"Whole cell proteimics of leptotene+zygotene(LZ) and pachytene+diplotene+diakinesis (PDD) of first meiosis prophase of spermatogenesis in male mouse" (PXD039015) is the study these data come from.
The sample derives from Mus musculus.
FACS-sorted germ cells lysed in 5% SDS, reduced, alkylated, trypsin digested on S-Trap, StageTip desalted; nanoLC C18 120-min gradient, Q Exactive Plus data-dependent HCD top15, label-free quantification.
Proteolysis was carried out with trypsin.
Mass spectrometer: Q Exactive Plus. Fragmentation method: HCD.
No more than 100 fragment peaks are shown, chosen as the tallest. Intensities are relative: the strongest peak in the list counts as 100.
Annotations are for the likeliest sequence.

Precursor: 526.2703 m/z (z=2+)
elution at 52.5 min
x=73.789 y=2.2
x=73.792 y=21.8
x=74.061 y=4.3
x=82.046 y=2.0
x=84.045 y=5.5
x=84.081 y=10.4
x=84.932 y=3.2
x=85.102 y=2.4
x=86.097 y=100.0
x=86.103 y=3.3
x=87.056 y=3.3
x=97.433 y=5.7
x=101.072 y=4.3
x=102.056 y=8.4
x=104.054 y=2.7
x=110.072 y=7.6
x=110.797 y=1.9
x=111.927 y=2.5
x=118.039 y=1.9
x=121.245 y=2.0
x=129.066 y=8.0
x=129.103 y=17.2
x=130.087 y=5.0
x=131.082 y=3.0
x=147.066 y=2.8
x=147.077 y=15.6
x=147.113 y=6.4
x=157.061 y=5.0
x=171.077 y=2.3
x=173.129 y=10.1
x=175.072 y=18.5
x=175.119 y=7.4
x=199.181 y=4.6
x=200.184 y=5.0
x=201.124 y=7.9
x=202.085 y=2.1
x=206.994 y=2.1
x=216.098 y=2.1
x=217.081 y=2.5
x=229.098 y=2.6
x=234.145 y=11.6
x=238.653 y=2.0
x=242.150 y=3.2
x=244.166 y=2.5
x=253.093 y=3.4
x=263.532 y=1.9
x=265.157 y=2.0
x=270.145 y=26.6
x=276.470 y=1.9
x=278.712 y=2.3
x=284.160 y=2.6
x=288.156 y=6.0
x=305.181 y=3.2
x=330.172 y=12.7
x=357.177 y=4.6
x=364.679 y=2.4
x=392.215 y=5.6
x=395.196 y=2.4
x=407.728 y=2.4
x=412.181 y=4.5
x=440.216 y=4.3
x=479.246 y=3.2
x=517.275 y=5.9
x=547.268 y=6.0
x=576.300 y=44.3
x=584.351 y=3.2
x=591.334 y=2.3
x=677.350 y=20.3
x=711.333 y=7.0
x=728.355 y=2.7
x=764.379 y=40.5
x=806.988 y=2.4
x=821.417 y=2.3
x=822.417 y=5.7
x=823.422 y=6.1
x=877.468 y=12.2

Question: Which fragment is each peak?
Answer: 147.113 y1 +K, 234.145 y2 +S, 305.181 y3 +A, 392.215 y4 +S, 479.246 y5 +S, 576.300 y6 +P, 677.350 y7 +T, 764.379 y8 +S, 877.468 y9 +L, 175.072 b2 +SS, 288.156 b3 +L, 129.103 y1-H2O, 130.087 y1-NH3, 330.172 y7-H2O 2+, 157.061 b2-H2O, 270.145 b3-H2O, 357.177 b4-H2O, 147.077 a2, 173.129 internal-SL-CO, 201.124 internal-SL, 74.061 immonium T, 84.081 immonium K-NH3, 86.097 immonium L/I

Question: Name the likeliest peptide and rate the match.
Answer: SSLSTPSSASK
Posterior probability: 99%

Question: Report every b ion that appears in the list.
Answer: b2 and b3.

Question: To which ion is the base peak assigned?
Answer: The signal at m/z 86.097 is annotated immonium L/I: the immonium ion of leucine or isoleucine.